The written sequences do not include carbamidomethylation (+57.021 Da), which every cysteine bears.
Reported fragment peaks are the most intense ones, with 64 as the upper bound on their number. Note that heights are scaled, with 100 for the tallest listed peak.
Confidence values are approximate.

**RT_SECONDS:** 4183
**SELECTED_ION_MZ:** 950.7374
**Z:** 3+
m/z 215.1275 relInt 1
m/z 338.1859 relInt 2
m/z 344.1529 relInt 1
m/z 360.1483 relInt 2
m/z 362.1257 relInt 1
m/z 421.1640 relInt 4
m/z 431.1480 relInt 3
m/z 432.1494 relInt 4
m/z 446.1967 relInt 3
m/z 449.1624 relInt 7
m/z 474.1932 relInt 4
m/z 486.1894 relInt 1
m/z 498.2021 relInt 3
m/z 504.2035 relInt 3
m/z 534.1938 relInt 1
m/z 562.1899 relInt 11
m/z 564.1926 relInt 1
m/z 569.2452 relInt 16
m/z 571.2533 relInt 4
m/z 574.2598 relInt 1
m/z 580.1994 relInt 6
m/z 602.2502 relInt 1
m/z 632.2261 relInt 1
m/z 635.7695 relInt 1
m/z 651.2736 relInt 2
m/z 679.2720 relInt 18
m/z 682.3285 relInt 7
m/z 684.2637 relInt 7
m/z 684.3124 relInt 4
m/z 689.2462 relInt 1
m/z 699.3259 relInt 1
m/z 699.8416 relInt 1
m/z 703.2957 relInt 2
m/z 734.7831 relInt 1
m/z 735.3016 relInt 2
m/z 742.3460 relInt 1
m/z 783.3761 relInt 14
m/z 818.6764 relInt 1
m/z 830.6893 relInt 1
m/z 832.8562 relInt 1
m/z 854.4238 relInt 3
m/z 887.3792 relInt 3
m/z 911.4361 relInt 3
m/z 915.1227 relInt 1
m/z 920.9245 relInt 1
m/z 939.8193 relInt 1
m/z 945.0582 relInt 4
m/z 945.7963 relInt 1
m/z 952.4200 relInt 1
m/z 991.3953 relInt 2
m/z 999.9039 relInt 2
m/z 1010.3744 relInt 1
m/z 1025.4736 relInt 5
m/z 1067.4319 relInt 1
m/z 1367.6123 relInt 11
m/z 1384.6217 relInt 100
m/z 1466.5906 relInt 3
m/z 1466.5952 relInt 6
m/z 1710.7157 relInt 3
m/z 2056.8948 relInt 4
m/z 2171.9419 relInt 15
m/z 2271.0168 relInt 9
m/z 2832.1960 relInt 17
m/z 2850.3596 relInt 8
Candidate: (pyro)-QSYSMVDDTHYGVPFDNGATIACYR
Posterior probability: 0.99
PTMs: cyclisation to pyroglutamate on the N-terminus
Matched intensity: 77%
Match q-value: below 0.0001
Fragment annotation: y12+ at 1384.62; b6+ at 679.27; y4+ at 569.25; y19+ at 2171.94; y6+ at 783.38; b5-H2O+ at 562.19; y12-NH3+ at 1367.61; y20+ at 2271.02; b4+ at 449.16; y5+ at 682.33; b12++ at 684.26; b5+ at 580.20; y9+ at 1025.47; y12-NH3++ at 684.31; y18+ at 2056.89; int(PFDN) at 474.19; p-NH3+++ at 945.06; y8+ at 911.44; b13+ at 1466.59; b4-H2O+ at 431.15; b15+ at 1710.72; y3+ at 498.20; y7+ at 854.42; a6+ at 651.27; y2+ at 338.19; b3+ at 362.13; int(NGAT) at 344.15; int(PFDNGA) at 602.25; y13++ at 742.35; y16++ at 920.92; y11-NH3++ at 635.77; b9+ at 1010.37

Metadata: Peptides were generated by digestion with trypsin.